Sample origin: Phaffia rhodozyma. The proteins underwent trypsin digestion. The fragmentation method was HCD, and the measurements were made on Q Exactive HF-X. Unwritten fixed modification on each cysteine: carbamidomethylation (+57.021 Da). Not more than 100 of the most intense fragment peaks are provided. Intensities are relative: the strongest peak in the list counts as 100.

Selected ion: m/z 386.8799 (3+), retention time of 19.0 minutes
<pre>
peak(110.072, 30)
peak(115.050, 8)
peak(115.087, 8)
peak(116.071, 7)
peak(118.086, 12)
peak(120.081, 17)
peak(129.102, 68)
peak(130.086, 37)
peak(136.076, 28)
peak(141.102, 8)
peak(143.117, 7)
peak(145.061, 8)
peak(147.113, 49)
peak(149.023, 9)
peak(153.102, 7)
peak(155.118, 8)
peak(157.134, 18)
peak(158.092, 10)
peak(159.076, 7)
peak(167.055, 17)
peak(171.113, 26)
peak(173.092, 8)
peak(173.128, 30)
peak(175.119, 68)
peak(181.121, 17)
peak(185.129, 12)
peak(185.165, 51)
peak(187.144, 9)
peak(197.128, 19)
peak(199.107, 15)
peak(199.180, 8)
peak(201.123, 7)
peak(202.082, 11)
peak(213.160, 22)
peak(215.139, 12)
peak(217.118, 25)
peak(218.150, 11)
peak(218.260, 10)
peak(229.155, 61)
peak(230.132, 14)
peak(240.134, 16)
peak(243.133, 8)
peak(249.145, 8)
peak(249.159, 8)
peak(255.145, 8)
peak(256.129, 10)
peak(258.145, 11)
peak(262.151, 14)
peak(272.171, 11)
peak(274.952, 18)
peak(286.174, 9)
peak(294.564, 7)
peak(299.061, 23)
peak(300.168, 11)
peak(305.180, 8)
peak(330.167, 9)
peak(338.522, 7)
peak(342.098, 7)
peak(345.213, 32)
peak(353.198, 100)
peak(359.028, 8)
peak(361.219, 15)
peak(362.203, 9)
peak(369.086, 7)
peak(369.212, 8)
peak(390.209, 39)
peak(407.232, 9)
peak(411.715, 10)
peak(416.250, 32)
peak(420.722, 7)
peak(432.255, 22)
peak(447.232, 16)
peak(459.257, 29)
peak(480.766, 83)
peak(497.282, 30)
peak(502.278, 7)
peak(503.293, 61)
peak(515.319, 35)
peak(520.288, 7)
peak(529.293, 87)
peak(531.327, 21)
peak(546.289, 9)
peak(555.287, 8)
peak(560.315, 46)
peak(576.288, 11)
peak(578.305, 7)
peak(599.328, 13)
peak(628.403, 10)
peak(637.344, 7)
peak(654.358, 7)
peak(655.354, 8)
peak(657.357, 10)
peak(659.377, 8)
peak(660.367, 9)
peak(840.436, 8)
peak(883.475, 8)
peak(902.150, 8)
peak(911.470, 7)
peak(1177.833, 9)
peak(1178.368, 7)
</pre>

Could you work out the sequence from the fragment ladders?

The precursor has m/z 386.8799 and charge 3+, which gives a neutral mass of 1157.618 Da.

y ions read from the C-terminal end; the starting point is water plus a proton (19.018):
y1 147.113: +128.095 = K
y2 218.150: +71.037 = A
y3 305.180: +87.030 = S
y4 362.203: +57.023 = G
y5 459.257: +97.054 = P
y7 657.357: +198.100 = maybe P + T; order not shown
Step from the last y ion to MH+: 501.27 = a gap (residues unknown)

b ladder, starting at 1.007 for a proton, read from the N-terminus:
b2 199.107: +198.100 = maybe P + T; order not shown
b4 502.278: +303.171 = maybe F + R; order not shown
b5 599.328: +97.050 = P

Given the precursor mass, the b ion at 599.328 and the y ion at 459.257 break bonds that are 101.05 apart: T

So far the sequence reads {198.100}{303.171}PTPGSAK, with masses in place of the unread parts.

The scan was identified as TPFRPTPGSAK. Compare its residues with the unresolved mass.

Gap 198.100 -> TP (198.100)
Gap 303.171 -> FR (303.170)
Its calculated mass is 1157.619 Da, and the precursor gives 1157.618.

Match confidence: 99%
Identified fragments: y(10)^3+ = 353.198, y(10)^2+ = 529.293, y(9)^2+ = 480.766, y(1)-18 = 129.102, y(1) = 147.113, y(1)-17 = 130.086, y(5) = 459.257, a(2) = 171.113, immonium F = 120.081, b(2) = 199.107, y(5)^2+ = 230.132, b(5) = 599.328, b(5)^2+ = 300.168, y(2) = 218.150, int(TPG) = 256.129, y(7) = 657.357, y(4) = 362.203, y(8)^2+ = 407.232, y(3) = 305.180, y(4)-17^2+ = 173.092, y(2)-17 = 201.123, b(4) = 502.278, y(10)-18^2+ = 520.288